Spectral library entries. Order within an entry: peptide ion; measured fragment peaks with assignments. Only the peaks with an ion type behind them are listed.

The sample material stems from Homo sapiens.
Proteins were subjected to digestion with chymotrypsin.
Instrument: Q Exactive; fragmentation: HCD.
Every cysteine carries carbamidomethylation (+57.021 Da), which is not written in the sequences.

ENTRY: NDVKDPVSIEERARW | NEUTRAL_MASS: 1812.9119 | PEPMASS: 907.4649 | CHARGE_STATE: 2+
#m/z;rel. int.;annotation
228.169;106;int. VK
230.077;512;b2
244.128;118;int. KD
329.145;545;b3
343.198;219;int. DVK
432.234;130;y3
554.255;151;b5-H2O
555.241;262;b5-NH3
572.267;2869;b5
588.336;371;y4
612.823;146;y10-H2O++
613.323;186;y10-NH3++
621.833;9999;y10++
655.330;111;int. PVSIEE
679.347;343;y11++
717.379;439;y5
734.881;142;y12-NH3++
743.395;234;y12++
784.414;295;y13-NH3++
792.928;3470;y13++
805.419;457;b14++
805.917;537;b14++ 13C
898.461;522;p-H2O++
898.951;2531;p-NH3++
1029.517;167;y8-NH3
1097.544;168;b10
1225.631;577;y10-NH3
1242.658;2277;y10
1340.659;292;y11-NH3
1357.684;163;y11
Est. probability: 0.99

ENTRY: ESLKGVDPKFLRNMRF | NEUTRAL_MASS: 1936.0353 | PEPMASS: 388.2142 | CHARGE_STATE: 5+
#m/z;rel. int.;annotation
120.081;958;immonium F
129.102;7621;int. GV-CO
157.097;826;int. GV
166.086;370;y1
199.071;416;b2-H2O
215.103;183;int. VD
220.629;420;b4-H2O++
226.154;523;int. PK
242.186;359;int. LK
272.124;685;int. GVD
312.156;176;b3-H2O
400.218;2080;int. KGVD
403.562;9999;y9+++
418.731;2134;y6++
440.249;424;b4-H2O
492.266;7021;y7++
493.933;210;y12+++
497.271;1964;b5-H2O
531.306;412;int. FLRN
547.799;782;y8-NH3++
556.313;7875;y8++
567.272;161;y4
596.338;1437;b6-H2O
604.839;1002;y9++
662.350;366;y10++
706.344;201;y5-NH3
819.431;216;y6-NH3
Est. probability: 0.99

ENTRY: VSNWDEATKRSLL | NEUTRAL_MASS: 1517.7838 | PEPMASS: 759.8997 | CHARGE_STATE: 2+
#m/z;rel. int.;annotation
159.092;2157;immonium W
159.113;1469;a2
169.097;628;b2-H2O
173.128;619;int. SL-CO
187.108;1658;b2
201.123;855;int. SL
202.082;1062;int. SN
283.141;1709;b3-H2O
416.156;878;int. NWD
487.230;885;b4
488.319;2349;y4
503.185;900;int. SNWD
516.788;807;y9++
594.297;840;b10++
602.252;1007;b5
609.828;3100;y10++
616.415;1719;y5
637.811;742;b11++
658.335;1015;y11-NH3++
666.848;6458;y11++
685.845;686;b12-NH3++
694.350;1390;b12++
694.850;1433;b12++ 13C
701.357;1121;y12-H2O++
710.364;8037;y12++
717.463;3526;y6
750.893;3438;p-H2O++
751.392;3603;p-NH3++
788.499;4711;y7
899.529;705;y8-H2O
917.541;6054;y8
1015.551;677;y9-NH3
1032.568;9999;y9
1218.649;4014;y10
1332.691;1320;y11
1419.719;890;y12
Est. probability: 0.99

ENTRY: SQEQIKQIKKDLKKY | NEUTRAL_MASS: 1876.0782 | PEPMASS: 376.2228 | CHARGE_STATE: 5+
#m/z;rel. int.;annotation
136.076;3835;immonium Y
182.081;1636;y1
216.098;910;b2
267.668;420;y4-NH3++
276.181;9999;y4++
310.175;707;y2
372.818;398;p-NH3^5
373.018;352;p-NH3^5 13C
397.743;296;y6++
431.276;409;y10+++
438.272;1481;y3
442.919;343;b11+++
453.279;273;y7-NH3++
468.971;743;y11+++
586.289;567;b5
Est. probability: 0.99

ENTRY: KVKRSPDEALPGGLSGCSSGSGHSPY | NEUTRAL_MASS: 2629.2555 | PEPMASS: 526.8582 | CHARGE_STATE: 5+
#m/z;rel. int.;annotation
133.043;1704;immonium C(cam)
136.076;716;immonium Y
145.061;619;int. SG
155.081;637;int. PG
182.081;471;y1
212.103;892;int. PGG
279.134;2032;y2
282.120;660;int. SGH
305.091;679;int. SGC
325.188;443;int. LPGG
339.140;371;int. GSGH
352.654;608;y7++
366.166;748;y3
369.150;582;int. SGHS
406.243;316;b7++
470.766;391;b8++
485.210;411;y4-H2O
497.278;333;b9-H2O++
497.773;365;b9-NH3++
506.282;5209;b9++
512.624;673;b15+++
553.819;562;b10-H2O++
554.314;585;b10-NH3++
560.243;399;y5
562.824;9999;b10++
629.267;385;y6-H2O
639.861;1110;b12++
647.279;711;y6
668.372;6542;b13++
686.286;943;y7-H2O
704.299;1998;y7
724.914;2851;b14++
768.425;316;b15++
773.323;467;y8-H2O
791.330;992;y8
796.940;323;b16++
860.352;499;y9-H2O
878.361;934;y9
1124.643;862;b10
Est. probability: 0.99